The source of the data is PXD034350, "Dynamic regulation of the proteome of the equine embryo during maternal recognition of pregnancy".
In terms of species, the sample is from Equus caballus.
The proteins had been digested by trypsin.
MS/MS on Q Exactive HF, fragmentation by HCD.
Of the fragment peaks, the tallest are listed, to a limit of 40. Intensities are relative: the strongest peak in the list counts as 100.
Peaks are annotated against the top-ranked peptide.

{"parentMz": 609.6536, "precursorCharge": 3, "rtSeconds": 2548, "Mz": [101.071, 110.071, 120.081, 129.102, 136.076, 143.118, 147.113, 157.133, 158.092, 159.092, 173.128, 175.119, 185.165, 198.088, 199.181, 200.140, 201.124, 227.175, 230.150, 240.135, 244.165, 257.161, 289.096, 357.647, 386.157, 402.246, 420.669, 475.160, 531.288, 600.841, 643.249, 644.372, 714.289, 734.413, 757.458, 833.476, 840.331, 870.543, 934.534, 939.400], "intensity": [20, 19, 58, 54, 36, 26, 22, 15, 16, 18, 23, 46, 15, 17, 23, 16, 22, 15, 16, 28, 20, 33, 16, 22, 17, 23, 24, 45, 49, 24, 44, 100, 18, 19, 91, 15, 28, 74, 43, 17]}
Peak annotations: 175.119 y1 | 402.246 y3 | 531.288 y4 | 644.372 y5 | 757.458 y6 | 870.543 y7 | 734.413 y14++ | 289.096 b2 | 475.160 b4 | 643.249 b6 | 714.289 b7 | 158.092 y1-NH3 | 840.331 b9-H2O | 939.400 b10-H2O | 101.071 a1 | 199.181 int IL-CO | 227.175 int IL | 240.135 int PAA
Call: (cam)-AC(cam)ADPAAGSVILLENLR
Est. probability: 85%
Calculated mass: 1825.9356 Da; Error: +1.8 ppm; Explained intensity: 55%; Cleavages seen: 11 of 16; Residues whose order the peaks leave open: A1-C2, P5-A6, G8-V10, N15-L16